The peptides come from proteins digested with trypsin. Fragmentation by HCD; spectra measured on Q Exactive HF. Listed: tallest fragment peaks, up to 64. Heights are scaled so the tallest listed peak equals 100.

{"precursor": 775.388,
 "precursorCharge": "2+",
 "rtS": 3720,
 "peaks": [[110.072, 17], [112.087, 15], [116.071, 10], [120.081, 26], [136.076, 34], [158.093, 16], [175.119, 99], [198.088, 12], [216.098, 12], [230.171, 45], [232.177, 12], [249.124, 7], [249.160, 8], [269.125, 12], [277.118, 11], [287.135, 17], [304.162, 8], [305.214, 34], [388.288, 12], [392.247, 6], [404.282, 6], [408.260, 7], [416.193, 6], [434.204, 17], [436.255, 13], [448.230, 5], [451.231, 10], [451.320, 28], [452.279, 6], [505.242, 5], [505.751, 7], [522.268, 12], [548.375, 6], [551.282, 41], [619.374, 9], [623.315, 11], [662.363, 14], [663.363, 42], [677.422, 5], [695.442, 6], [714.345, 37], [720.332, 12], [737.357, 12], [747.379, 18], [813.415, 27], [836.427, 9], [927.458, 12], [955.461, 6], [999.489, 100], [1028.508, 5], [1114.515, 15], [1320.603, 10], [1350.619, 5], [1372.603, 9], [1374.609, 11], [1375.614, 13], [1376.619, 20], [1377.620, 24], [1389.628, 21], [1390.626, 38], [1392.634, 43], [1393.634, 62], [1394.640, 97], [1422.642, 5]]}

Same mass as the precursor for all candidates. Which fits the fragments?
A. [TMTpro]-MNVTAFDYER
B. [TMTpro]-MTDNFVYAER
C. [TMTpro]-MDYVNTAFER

C
Counting the matched b and y ions gives 4 for A, 4 for B and 15 for C.

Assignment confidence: 99%
Fragment ions:
imm. R-17 112.087
imm. F 120.081
imm. Y 136.076
y1-17 158.093
y1 175.119
int(NT-18) 198.088
int(NT) 216.098
int(FE-28) 249.124
int(FE) 277.118
y2-17 287.135
y2 304.162
intact tag 305.214
a1 408.260
y3-17 434.204
b1 436.255
y3 451.231
y4-17 505.242
y4 522.268
b2 551.282
y5 623.315
b3 714.345
y6-17 720.332
y6 737.357
b4 813.415
y7 836.427
b5 927.458
y8 999.489
b6 1028.508
y9 1114.515